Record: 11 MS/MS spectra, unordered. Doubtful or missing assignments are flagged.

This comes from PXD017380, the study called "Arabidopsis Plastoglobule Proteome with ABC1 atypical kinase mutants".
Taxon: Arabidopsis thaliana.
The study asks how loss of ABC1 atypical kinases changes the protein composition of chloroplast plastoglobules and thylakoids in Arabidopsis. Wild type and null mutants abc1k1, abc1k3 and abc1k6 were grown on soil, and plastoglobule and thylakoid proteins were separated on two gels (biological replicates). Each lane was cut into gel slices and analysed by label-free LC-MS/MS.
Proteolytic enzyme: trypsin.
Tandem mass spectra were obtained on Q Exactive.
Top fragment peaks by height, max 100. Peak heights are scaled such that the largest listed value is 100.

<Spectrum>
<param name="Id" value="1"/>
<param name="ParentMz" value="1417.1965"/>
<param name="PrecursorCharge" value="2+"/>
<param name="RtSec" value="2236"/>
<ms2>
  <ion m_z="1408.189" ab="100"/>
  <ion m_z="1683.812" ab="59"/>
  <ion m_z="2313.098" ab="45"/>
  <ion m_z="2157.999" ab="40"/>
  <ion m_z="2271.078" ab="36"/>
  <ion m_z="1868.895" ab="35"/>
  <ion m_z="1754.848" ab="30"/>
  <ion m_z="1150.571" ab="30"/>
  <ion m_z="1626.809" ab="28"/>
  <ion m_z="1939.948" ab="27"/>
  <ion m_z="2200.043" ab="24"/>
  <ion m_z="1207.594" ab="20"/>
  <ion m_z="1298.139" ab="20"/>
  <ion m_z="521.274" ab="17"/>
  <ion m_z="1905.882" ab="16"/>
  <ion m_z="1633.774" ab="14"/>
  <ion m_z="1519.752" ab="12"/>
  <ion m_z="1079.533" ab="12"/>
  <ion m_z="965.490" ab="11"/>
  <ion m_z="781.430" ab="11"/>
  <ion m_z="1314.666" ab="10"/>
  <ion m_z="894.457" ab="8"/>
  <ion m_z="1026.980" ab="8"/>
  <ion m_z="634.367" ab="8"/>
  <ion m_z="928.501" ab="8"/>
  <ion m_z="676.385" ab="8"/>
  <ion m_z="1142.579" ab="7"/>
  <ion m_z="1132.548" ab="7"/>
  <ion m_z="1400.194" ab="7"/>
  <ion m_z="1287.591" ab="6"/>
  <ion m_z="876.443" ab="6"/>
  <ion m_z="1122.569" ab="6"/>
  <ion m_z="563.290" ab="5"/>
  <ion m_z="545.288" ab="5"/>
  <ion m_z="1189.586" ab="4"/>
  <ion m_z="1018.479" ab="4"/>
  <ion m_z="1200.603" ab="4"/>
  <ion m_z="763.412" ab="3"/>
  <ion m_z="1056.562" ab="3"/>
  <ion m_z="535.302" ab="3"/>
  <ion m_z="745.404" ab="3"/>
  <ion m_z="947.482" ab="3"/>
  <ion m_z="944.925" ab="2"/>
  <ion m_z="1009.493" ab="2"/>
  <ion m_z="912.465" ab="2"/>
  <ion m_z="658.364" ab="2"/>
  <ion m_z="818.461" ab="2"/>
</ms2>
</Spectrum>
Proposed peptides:
1. HTGPGILSMANAGPNTNGSQFFIC(+71.04)TVK, probability 0.70
Identified fragments: y4 at 521.274; y5 +I at 634.367; y6 +F at 781.430; y7 +F at 928.501; y8 +Q at 1056.562; y10 +GS at 1200.603; y11 +N at 1314.666; y14 +PNT at 1626.809; y15 +G at 1683.812; y16 +A at 1754.848; y17 +N at 1868.895; y18 +A at 1939.948; y20 +SM at 2157.999; y21 +L at 2271.078; y25^2 at 1298.139; b6 at 563.290; b7 +L at 676.385; b8 +S at 763.412; b9 +M at 894.457; b10 +A at 965.490; b11 +N at 1079.533; b12 +A at 1150.571; b13 +G at 1207.594; b16 +PNT at 1519.752; b17 +N at 1633.774; b20 +GSQ at 1905.882; b21^2 +F at 1026.980; b22 +F at 2200.043; b23 +I at 2313.098; b6-H2O at 545.288; b7-H2O at 658.364; b8-H2O at 745.404; b9-H2O at 876.443; b10-H2O at 947.482; b12-H2O at 1132.548; b13-H2O at 1189.586; b14-NH3 at 1287.591; b20-NH3^2 at 944.925; b21-NH3^2 at 1018.479; a6 at 535.302; a12 at 1122.569; precursor-H2O^2 at 1408.189

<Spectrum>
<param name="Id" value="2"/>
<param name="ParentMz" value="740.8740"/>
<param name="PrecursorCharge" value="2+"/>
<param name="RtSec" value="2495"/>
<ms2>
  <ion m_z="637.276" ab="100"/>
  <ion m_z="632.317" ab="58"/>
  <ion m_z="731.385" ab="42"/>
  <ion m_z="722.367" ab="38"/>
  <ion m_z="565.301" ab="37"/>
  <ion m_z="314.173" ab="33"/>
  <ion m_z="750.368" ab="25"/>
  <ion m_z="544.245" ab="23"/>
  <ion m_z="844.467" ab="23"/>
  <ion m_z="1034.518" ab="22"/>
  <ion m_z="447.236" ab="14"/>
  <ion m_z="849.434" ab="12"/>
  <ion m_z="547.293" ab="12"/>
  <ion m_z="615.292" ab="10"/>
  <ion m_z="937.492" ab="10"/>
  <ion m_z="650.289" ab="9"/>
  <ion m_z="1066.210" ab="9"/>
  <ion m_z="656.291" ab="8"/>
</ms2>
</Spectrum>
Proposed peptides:
1. VVDLADIVANNWK + an aluminium ion in place of three protons (+23.958 Da) (site open), probability 0.40
Identified fragments: y3 +NWK at 447.236; y5 +AN at 632.317; y6 +V at 731.385; y7 +I at 844.467; b3 +VVD at 314.173; b6 +LAD(+23.96) at 637.276; b7 +I at 750.368; b8 +V at 849.434; b10 +AN at 1034.518; y4-NH3 at 544.245; y5-NH3 at 615.292; a7 at 722.367

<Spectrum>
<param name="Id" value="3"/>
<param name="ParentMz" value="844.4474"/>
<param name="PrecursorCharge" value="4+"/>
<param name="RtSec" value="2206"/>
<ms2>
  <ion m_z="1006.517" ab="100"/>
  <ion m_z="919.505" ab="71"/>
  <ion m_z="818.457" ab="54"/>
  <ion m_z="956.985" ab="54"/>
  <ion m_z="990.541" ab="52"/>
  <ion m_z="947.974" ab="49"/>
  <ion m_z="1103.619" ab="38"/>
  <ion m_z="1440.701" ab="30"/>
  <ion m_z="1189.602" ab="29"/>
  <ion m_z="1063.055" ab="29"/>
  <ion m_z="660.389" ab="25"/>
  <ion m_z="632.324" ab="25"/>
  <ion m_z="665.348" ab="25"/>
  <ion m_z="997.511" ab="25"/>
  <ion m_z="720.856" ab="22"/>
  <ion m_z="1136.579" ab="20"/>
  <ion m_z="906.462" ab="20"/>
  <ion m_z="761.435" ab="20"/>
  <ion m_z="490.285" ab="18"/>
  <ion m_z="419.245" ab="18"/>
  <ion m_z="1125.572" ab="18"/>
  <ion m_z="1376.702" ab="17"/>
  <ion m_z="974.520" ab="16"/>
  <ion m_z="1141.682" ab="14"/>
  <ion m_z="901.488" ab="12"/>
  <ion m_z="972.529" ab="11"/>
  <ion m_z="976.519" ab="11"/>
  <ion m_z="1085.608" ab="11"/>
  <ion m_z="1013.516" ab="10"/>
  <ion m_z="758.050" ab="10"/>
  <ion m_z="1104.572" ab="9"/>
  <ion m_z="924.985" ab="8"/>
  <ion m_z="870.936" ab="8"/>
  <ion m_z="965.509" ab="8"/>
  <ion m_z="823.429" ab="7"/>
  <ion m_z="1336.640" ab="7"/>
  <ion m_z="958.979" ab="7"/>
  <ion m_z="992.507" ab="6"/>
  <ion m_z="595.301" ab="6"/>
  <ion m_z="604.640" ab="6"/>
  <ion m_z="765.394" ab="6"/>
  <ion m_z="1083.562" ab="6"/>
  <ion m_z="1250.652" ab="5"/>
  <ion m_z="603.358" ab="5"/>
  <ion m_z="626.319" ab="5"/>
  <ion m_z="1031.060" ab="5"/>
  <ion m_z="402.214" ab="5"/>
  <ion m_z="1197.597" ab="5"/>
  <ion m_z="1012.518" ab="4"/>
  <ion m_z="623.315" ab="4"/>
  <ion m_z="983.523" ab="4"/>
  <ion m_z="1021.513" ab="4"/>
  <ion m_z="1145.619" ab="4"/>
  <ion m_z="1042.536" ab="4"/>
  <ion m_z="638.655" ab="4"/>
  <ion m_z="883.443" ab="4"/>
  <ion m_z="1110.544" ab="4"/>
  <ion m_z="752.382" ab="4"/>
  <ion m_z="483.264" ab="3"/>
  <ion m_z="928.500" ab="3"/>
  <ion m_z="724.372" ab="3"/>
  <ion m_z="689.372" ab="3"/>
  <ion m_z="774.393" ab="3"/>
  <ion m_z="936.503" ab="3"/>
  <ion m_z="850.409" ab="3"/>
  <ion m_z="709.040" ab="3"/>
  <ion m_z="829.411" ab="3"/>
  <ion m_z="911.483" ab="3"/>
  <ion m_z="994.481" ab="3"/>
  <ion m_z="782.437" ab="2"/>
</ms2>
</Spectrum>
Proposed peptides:
1. LTGPVGKEMLM(+31.99)PKDPNATVIM(+15.99)LATGTGIAPFR, probability 0.45
2. LTGPVGKEM(+31.99)LMPKDPNATVIM(+15.99)LATGTGIAPFR, probability 0.45
Identified fragments for the first candidate: y3 +PFR at 419.245; y4 +A at 490.285; y5 +I at 603.358; y6 +G at 660.389; y7 +T at 761.435; y8 +G at 818.457; y9 +T at 919.505; y10 +A at 990.541; y11 +L at 1103.619; y12 +M(+15.99) at 1250.652; b8 at 782.437; b11 +MLM(+31.99) at 1189.602; b11^2 at 595.301; b14^2 +PKD at 765.394; b16^2 +PN at 870.936; b17^2 +A at 906.462; b17^3 at 604.640; b18^2 +T at 956.985; b19^2 +V at 1006.517; b20^2 +I at 1063.055; b20^3 at 709.040; b21^2 +M(+15.99) at 1136.579; b21^3 at 758.050; y3-NH3 at 402.214; y9-H2O at 901.488; y10-H2O at 972.529; y11-H2O at 1085.608; b18-H2O^2 at 947.974; b19-H2O^2 at 997.511; internal-PKDPNA at 623.315

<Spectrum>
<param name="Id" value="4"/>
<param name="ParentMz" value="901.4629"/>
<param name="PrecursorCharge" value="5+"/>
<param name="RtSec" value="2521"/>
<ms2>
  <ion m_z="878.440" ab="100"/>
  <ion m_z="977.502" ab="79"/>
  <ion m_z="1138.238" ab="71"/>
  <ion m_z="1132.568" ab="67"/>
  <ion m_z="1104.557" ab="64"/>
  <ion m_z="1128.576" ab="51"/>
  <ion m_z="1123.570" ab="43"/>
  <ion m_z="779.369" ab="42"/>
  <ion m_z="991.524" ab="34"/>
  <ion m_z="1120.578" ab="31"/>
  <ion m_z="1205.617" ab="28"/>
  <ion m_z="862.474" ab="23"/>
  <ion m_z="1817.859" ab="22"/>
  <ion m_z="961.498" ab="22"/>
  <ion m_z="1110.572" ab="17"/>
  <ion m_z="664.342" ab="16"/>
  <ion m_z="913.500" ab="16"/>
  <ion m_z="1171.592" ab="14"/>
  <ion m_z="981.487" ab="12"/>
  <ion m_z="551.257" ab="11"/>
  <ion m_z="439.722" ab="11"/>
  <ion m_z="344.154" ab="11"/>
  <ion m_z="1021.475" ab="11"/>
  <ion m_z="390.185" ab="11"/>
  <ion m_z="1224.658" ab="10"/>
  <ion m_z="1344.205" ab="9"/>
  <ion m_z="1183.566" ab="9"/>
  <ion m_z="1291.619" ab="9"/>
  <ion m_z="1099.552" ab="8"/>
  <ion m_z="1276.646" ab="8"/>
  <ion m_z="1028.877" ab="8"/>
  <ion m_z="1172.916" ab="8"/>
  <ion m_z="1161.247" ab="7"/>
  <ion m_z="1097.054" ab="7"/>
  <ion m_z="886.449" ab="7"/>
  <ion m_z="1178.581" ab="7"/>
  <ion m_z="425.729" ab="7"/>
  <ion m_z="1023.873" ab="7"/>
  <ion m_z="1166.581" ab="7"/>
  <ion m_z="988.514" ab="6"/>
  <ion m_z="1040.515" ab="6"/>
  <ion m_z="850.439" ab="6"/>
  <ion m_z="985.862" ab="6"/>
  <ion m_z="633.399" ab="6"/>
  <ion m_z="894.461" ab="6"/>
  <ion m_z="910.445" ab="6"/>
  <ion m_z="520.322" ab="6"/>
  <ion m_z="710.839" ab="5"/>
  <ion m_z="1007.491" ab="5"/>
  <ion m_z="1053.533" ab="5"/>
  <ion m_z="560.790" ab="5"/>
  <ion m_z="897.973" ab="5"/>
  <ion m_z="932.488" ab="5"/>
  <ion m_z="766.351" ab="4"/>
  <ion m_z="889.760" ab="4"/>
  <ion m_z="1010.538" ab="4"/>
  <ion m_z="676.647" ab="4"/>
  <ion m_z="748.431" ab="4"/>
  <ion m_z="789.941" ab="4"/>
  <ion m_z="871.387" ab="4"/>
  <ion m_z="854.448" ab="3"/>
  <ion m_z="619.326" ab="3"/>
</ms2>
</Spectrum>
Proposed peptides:
1. LGEHNIDVLEGNEQFINAAKIITHPNFNGNT(+27.99)LDNDIMLIK, probability 0.20
2. LGEHNIDVLEGNEQFINAAKIIT(+27.99)HPNFNGNTLDNDIMLIK, probability 0.15
Identified fragments for the first candidate: y8 at 961.498; y19^2 at 1099.552; y26^3 at 985.862; y30^3 at 1128.576; y31^3 +E at 1171.592; b5 at 551.257; b6 +I at 664.342; b7 +D at 779.369; b7^2 at 390.185; b8 +V at 878.440; b8^2 at 439.722; b9 +L at 991.524; b10 +E at 1120.578; b10^2 at 560.790; b12 +GN at 1291.619; b13^2 +E at 710.839; b20^2 at 1097.054; b24^3 at 886.449; b14-NH3^2 at 766.351; a8 at 850.439

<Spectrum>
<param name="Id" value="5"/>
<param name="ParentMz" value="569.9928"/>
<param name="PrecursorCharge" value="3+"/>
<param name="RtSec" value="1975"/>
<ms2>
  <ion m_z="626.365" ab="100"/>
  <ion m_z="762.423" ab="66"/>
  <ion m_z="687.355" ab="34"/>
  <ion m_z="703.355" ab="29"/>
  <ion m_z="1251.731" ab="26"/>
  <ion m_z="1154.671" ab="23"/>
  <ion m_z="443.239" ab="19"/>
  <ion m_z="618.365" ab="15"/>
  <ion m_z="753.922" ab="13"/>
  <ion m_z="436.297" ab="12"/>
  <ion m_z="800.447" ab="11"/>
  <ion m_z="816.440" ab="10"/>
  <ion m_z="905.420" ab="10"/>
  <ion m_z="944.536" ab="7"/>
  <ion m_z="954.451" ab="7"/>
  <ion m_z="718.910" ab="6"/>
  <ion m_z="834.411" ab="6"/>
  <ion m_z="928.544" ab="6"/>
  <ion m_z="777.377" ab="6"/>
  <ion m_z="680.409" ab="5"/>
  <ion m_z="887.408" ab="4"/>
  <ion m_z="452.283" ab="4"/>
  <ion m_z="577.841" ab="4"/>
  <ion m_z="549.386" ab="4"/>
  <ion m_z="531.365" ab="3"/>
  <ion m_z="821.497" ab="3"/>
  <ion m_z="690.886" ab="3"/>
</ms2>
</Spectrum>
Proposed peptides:
1. ALSGQPPLKLP(+15.99)FPGNR, probability 0.45
2. ALSGQPP(+15.99)LKLPFPGNR, probability 0.20
3. ALSGQPPLKLPFP(+15.99)GNR, probability 0.10
Identified fragments for the first candidate: y4 at 443.239; y6 +P(+15.99)F at 703.355; y7 +L at 816.440; y8 +K at 944.536; y10 +PL at 1154.671; y10^2 at 577.841; y11 +P at 1251.731; y11^2 at 626.365; y13^2 +GQ at 718.910; y14^2 +S at 762.423; internal-PPLK at 436.297

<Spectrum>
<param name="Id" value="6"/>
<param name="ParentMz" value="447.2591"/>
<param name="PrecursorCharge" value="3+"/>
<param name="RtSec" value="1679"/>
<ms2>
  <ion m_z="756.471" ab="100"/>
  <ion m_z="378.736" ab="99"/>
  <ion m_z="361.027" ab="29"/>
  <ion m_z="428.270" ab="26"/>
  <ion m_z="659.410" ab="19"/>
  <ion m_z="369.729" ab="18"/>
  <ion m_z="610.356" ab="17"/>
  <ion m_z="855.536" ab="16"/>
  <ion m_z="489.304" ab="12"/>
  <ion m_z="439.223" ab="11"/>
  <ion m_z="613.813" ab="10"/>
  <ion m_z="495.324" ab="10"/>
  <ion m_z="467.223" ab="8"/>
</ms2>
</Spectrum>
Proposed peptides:
1. EQNIVPGIKVDK, probability 0.90
Explained intensity: 84% | Stretches of unproven order: E1-I4, G7-I8, K9-K12
Identified fragments: y4 at 489.304; y6 +GI at 659.410; y7 +P at 756.471; y7^2 at 378.736; y8 +V at 855.536; y8^2 at 428.270; y7-H2O^2 at 369.729; b4-H2O at 467.223; internal-PGIKVD at 610.356

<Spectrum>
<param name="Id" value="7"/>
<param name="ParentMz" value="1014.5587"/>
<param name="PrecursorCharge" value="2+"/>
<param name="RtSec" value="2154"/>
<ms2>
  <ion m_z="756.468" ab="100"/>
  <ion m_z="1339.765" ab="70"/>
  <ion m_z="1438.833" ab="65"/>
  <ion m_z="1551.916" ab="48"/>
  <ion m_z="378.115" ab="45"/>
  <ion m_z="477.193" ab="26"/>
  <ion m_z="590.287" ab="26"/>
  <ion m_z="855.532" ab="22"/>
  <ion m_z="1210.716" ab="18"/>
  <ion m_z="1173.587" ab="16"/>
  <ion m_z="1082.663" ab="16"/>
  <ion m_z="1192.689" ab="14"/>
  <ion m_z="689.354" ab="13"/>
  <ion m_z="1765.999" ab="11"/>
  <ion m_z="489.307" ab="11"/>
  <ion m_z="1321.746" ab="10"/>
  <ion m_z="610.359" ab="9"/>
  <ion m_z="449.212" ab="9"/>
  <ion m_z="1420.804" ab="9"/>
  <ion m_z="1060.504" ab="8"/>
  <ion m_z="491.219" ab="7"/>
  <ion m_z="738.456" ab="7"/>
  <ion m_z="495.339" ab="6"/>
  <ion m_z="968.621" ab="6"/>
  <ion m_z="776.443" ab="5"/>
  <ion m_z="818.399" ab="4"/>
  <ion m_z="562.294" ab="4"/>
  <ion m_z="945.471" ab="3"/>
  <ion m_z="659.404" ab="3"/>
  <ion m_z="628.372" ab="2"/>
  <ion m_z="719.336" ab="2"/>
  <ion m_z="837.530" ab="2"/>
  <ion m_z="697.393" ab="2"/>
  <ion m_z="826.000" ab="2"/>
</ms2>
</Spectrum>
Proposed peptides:
1. M(+31.99)VDVLVEQNIVPGIKVDK, probability 0.80
Identified fragments: y4 at 489.307; y6 +GI at 659.404; y7 +P at 756.468; y8 +V at 855.532; y9 +I at 968.621; y10 +N at 1082.663; y11 +Q at 1210.716; y12 +E at 1339.765; y13 +V at 1438.833; y14 +L at 1551.916; y15^2 +V at 826.000; y16 +D at 1765.999; b5 at 590.287; b6 +V at 689.354; b7 +E at 818.399; b9 +QN at 1060.504; b10 +I at 1173.587; y7-H2O at 738.456; y8-H2O at 837.530; y12-H2O at 1321.746; y13-H2O at 1420.804; a5 at 562.294; internal-PGIKVD at 610.359

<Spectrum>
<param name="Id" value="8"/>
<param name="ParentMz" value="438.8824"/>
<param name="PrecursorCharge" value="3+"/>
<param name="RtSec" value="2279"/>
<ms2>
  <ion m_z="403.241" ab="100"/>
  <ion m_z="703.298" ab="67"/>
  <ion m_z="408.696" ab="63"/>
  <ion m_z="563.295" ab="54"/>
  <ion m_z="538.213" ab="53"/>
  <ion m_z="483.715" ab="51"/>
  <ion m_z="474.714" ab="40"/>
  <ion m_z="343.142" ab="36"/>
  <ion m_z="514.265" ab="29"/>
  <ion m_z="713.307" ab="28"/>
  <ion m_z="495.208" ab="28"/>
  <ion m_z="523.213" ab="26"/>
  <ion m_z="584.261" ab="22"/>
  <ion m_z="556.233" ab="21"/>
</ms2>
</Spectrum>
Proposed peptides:
1. AQLGEIFELDR and an aluminium ion in place of three protons (+23.958 Da), position not fixed by the fragments, probability 0.40
Identified fragments: y4 at 556.233; y5 +F at 703.298; y6^2 +I at 408.696; y4-H2O at 538.213; y5-H2O^2 at 343.142

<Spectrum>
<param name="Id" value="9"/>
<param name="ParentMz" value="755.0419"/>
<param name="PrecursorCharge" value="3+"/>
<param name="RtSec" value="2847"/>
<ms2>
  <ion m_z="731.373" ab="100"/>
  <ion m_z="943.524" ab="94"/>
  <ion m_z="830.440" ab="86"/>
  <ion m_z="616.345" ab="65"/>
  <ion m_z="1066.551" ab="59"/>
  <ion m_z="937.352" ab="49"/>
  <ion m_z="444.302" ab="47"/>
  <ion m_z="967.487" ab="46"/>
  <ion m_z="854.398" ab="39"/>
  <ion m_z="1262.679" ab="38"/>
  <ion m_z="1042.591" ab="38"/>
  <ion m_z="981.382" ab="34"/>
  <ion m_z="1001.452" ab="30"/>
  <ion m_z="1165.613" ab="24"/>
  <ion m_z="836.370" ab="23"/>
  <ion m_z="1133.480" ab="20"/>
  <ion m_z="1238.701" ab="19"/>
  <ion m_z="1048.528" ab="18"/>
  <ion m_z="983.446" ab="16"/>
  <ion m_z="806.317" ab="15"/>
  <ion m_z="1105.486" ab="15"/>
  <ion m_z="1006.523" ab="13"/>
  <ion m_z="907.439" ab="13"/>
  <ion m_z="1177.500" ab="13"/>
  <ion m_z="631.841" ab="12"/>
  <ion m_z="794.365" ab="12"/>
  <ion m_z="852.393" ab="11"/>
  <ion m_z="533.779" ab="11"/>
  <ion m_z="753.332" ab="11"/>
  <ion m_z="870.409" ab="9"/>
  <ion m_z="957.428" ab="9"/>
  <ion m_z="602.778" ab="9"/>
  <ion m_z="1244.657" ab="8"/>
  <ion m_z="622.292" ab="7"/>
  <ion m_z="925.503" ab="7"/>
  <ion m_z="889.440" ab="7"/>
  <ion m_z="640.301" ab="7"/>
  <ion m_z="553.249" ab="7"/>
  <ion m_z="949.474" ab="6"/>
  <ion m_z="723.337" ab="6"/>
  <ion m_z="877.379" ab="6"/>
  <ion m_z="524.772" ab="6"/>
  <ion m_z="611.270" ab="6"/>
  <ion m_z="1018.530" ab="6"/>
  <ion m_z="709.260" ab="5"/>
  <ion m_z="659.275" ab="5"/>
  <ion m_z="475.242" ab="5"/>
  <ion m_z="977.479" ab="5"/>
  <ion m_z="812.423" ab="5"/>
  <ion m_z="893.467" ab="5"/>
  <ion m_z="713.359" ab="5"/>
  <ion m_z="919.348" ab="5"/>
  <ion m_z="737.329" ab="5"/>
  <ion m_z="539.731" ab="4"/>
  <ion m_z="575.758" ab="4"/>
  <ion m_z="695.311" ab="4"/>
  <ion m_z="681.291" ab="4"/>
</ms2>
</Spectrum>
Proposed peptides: unknown

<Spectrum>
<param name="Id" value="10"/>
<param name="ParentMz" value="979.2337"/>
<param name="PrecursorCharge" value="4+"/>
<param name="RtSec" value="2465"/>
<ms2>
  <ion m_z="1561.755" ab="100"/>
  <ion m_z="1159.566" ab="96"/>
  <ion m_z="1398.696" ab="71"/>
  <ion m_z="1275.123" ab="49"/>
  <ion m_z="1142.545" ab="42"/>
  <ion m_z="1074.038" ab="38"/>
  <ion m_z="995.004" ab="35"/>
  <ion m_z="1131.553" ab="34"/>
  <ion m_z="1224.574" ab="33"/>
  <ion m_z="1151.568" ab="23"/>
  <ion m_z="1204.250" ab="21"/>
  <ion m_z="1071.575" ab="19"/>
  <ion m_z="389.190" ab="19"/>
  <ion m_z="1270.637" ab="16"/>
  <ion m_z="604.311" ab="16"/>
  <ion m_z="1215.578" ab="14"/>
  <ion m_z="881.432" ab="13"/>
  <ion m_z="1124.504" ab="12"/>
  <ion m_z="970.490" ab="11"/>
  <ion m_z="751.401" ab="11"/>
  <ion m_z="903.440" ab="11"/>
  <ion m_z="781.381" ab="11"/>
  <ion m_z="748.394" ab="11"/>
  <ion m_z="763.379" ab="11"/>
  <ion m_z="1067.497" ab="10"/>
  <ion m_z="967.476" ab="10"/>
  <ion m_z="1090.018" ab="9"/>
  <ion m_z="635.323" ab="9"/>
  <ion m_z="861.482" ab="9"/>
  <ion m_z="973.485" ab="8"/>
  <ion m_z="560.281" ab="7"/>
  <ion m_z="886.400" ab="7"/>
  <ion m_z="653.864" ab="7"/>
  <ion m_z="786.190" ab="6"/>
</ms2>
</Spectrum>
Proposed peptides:
1. IIKDFMIQGGDFTEGN(+0.98)GTGGISIYGAKFEDENFTLK, probability 0.70
2. IIKDFMIQGGDFTEGNGTGGISIYGAKFEDENFTLK via the M+1 peak, probability 0.10
Identified fragments for the first candidate: y6 at 751.401; y9 +FED at 1142.545; y10 +K at 1270.637; y12 +GA at 1398.696; y13 +Y at 1561.755; y13^2 at 781.381; y15^2 +SI at 881.432; y18^2 +GGI at 995.004; y20^2 +GT at 1074.038; y21^2 +N(+0.98) at 1131.553; y23^2 +EG at 1224.574; y24^2 +T at 1275.123; b7 at 861.482; y22-NH3^2 at 1151.568; y23-H2O^2 at 1215.578

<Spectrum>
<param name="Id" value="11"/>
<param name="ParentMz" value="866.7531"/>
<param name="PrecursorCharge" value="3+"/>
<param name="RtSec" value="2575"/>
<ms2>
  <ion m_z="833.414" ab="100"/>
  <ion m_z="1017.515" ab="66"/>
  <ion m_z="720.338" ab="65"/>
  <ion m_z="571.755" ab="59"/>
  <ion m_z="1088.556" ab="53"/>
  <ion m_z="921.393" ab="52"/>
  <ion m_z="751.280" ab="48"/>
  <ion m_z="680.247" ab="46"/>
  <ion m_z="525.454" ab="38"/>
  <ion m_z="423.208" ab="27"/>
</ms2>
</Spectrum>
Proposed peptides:
1. SINPDEAVAYGAAVQAAILSGEGNEK plus an aluminium ion in place of three protons (+23.958 Da), site not determined, probability 0.40
Identified fragments: y8 at 833.414; y10 +AI at 1017.515; y11 +A at 1088.556; b6 at 680.247; b7 +A at 751.280; b9 +VA at 921.393